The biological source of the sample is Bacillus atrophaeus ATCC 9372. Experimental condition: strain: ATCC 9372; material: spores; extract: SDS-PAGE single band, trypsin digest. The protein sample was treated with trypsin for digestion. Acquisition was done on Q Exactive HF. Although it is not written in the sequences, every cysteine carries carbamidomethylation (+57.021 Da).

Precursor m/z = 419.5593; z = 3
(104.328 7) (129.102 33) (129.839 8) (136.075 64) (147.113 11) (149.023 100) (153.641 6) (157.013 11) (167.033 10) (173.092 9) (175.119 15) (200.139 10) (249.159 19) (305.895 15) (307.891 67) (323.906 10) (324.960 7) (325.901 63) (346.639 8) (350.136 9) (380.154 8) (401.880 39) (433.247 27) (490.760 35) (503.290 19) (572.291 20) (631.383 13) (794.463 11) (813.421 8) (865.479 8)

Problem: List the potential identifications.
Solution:
1) LYDAYKEAKR: almost certain

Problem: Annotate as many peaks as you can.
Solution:
175.12,y1
503.29,y4
631.38,y5
865.48,y7
433.25,y7^2
490.76,y8^2
572.29,y9^2
249.16,a2
350.14,internal-YDA
136.08,Y immonium

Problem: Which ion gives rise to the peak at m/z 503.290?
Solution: At m/z 503.290: y4, corresponding to the last 4 residues (EAKR), charge 1+.